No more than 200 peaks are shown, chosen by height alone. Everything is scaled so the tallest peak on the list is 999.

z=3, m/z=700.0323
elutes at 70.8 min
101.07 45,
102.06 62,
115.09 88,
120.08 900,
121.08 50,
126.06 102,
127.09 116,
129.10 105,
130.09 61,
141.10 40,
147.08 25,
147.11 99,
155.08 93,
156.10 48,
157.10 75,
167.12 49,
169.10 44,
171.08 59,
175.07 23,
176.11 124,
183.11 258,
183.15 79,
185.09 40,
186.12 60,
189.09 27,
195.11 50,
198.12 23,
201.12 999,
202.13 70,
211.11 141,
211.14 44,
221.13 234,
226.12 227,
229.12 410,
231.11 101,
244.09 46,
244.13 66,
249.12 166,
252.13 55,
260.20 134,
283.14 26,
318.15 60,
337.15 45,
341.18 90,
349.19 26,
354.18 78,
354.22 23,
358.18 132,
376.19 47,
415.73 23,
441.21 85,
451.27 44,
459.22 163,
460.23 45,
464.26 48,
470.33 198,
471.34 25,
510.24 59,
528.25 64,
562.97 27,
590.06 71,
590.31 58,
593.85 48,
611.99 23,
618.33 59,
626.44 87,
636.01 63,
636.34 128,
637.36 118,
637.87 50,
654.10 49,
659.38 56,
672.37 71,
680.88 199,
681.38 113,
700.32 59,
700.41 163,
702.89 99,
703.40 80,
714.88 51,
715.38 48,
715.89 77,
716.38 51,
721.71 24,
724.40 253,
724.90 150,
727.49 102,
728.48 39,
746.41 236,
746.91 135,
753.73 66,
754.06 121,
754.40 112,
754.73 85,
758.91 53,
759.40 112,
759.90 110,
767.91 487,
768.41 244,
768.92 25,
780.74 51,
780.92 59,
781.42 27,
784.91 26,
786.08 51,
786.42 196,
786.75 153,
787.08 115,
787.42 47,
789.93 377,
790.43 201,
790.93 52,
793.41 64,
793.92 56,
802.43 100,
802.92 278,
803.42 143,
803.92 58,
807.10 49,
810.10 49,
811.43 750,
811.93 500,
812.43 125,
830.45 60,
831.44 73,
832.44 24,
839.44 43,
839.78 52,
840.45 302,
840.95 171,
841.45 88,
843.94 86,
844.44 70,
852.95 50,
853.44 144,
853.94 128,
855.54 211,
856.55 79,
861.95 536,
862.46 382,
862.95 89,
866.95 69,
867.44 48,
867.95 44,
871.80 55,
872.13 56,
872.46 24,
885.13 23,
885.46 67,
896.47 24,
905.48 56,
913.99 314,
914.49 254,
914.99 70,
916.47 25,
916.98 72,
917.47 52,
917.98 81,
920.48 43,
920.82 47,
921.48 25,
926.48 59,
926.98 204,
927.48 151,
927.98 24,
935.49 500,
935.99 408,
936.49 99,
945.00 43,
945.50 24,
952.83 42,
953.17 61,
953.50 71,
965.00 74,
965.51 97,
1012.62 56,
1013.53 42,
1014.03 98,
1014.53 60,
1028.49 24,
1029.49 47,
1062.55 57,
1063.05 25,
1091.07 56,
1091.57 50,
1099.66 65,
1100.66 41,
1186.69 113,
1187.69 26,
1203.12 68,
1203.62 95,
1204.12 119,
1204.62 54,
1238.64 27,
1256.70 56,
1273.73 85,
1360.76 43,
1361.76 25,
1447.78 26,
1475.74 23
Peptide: EVFTSSSSSSSRQ[+0.9840]TRPILK (90%); or EVFTSSSSSSSR[+0.9840]QTRPILK (10%)
Modifications: deamidation on Q13; Molecular formula: C88H148N26O33; Precursor mass error: +2.3 ppm; Intensity explained: 55%; Cleavages seen: 15 of 18; Precursor neutral mass: 2097.075 Da
Peak annotations, taking the likeliest candidate: 102.06 [a1], 120.08 [Imm-F], 121.08 [Imm-F isotope], 129.10 [y1-H2O], 130.09 [y1-NH3], 147.08 [internal SS-CO], 147.11 [y1], 171.08 [internal TS-H2O], 175.07 [internal SS], 183.15 [internal PI-CO], 189.09 [internal TS], 201.12 [a2], 202.13 [a2 isotope], 211.11 [b2-H2O], 211.14 [internal PI], 221.13 [internal FT-CO], 229.12 [b2], 231.11 [internal FT-H2O], 249.12 [internal FT], 260.20 [y2], 358.18 [b3-H2O], 376.19 [b3], 459.22 [b4-H2O], 460.23 [b4-H2O isotope], 470.33 [y4], 471.34 [y4 isotope], 593.85 [y10²⁺], 626.44 [y5], 637.36 [y11²⁺], 637.87 [y11²⁺ isotope], 672.37 [y12-NH3²⁺], 680.88 [y12²⁺], 681.38 [y12²⁺ isotope], 715.89 [y13-NH3²⁺], 724.40 [y13²⁺], 724.90 [y13²⁺ isotope], 727.49 [y6], 758.91 [y14-H2O²⁺], 759.40 [y14-NH3²⁺], 759.90 [y14-NH3²⁺ isotope], 767.91 [y14²⁺], 768.41 [y14²⁺ isotope], 768.92 [y14²⁺ 2nd isotope], 802.43 [y15-H2O²⁺], 802.92 [y15-NH3²⁺], 803.42 [y15-NH3²⁺ isotope], 803.92 [y15-NH3²⁺ 2nd isotope], 811.43 [y15²⁺], 811.93 [y15²⁺ isotope], 812.43 [y15²⁺ 2nd isotope], 852.95 [y16-H2O²⁺], 853.44 [y16-NH3²⁺], 853.94 [y16-NH3²⁺ isotope], 861.95 [y16²⁺], 862.46 [y16²⁺ isotope], 862.95 [y16²⁺ 2nd isotope], 926.48 [y17-H2O²⁺], 926.98 [y17-NH3²⁺], 927.48 [y17-NH3²⁺ isotope], 927.98 [y17-NH3²⁺ 2nd isotope], 935.49 [y17²⁺], 935.99 [y17²⁺ isotope], 936.49 [y17²⁺ 2nd isotope], 1012.62 [y8], 1099.66 [y9], 1100.66 [y9 isotope], 1186.69 [y10], 1187.69 [y10 isotope], 1256.70 [y11-NH3], 1273.73 [y11], 1360.76 [y12], 1361.76 [y12 isotope], 1447.78 [y13]

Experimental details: organism=Homo sapiens. Sample details: material: stimulated saliva; extract: LysC and trypsin digest; method: nano-LC C18 reversed phase, Q Exactive HF, top12 DDA HCD. Enzyme used for proteolysis: trypsin. Precursor fragmentation: HCD.